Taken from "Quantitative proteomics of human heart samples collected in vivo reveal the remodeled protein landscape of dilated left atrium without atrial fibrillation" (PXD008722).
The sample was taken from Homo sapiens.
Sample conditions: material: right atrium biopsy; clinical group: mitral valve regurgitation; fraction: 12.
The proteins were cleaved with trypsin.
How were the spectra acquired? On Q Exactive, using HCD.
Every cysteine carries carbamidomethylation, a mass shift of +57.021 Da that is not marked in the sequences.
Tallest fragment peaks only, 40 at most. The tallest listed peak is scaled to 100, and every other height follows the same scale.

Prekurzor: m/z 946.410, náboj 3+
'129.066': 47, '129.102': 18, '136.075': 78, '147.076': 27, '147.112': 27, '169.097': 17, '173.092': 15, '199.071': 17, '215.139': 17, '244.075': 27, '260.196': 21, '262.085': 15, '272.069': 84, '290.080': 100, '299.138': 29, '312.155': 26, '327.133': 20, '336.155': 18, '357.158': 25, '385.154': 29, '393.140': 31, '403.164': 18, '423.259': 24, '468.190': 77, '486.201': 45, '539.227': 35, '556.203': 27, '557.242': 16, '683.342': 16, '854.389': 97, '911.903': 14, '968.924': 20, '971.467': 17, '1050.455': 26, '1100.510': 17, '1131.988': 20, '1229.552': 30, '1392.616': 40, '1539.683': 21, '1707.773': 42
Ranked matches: {"ECLTAYYNDPAFYEECKMEYLK": "confident, 99%"}
PTMs: only the fixed ones | Intensity explained: 78% | Organism: Homo sapiens | Precursor neutral mass: 2836.208 Da | Order not fixed by the main ion series: E1-C2, T4-A5, P10-A11, C16-K17, M18-E19
Annotated peaks: 290.08 b2 | 854.39 y13^2+ | 272.07 b2-18 | 136.08 Imm-Y | 486.20 b4-18 | 1707.77 y13 | 1392.62 y10 | 393.14 int. YND | 1229.55 y9 | 299.14 int. YY-28 | 385.15 b3-18 | 147.11 y1 | 556.20 int. YYND | 1050.46 y16^2+ | 423.26 y3 | 1539.68 y11 | 260.20 y2 | 1131.99 y17^2+ | 968.92 y15^2+ | 327.13 int. YY | 403.16 b3 | 336.16 int. TAY | 129.10 y1-18 | 1100.51 y8 | 215.14 int. LT | 169.10 int. PA | 971.47 y7 | 557.24 b5-18 | 683.34 y5 | 262.09 a2 | 173.09 int. TA | 911.90 y14^2+